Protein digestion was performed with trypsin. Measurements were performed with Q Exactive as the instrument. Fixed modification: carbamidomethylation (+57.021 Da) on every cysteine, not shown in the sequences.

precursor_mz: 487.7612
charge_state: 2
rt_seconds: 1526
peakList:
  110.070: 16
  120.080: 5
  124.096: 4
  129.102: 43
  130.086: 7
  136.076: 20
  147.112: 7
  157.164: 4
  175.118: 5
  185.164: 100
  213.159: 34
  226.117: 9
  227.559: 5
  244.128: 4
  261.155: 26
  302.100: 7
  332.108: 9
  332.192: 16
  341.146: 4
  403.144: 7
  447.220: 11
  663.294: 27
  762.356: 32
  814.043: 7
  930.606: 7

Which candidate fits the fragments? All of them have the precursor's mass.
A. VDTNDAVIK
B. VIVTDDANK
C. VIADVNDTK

Selected: B, VIVTDDANK. Counting the matched b and y ions gives 1 for A, 7 for B and 3 for C.

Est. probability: 0.99
Fragment matches: y1-H2O at 129.102; y1-NH3 at 130.086; y1 at 147.112; a2 at 185.164; b2 at 213.159; y2-NH3 at 244.128; y2 at 261.155; internal-DDA at 302.100; internal-TDD at 332.108; y3 at 332.192; internal-TDDA at 403.144; y4 at 447.220; y6 at 663.294; y7 at 762.356